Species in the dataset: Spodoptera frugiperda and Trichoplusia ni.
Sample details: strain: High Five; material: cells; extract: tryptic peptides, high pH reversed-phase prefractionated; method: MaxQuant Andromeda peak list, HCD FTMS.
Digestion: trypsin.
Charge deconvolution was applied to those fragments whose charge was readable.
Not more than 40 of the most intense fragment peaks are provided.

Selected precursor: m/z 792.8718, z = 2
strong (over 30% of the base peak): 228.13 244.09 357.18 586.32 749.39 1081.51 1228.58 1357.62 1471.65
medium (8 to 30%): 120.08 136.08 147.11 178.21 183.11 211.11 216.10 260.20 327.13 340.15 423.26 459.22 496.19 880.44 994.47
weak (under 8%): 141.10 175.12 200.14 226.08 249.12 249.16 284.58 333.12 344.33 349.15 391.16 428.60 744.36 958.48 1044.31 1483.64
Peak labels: 147.11 y1 | 260.20 y2 | 423.26 y3 | 586.32 y4 | 749.39 y5 | 880.44 y6 | 994.47 y7 | 1081.51 y8 | 1228.58 y9 | 1357.62 y10 | 1471.65 y11 | 228.13 b2 | 357.18 b3 | 211.11 b2-NH3 | 340.15 b3-NH3 | 200.14 a2 | 216.10 int NE-CO | 226.08 int NE-H2O | 244.09 int NE | 327.13 int YY | 333.12 int SNM | 349.15 int FSN | 391.16 int NEF | 496.19 int SNMY | 120.08 imm(F) | 136.08 imm(Y)
Top candidate: INEFSNMYYYLK
Estimated probability: 0.99
Calculated monoisotopic mass: 1583.7330 Da
Measured neutral mass: 1583.729 Da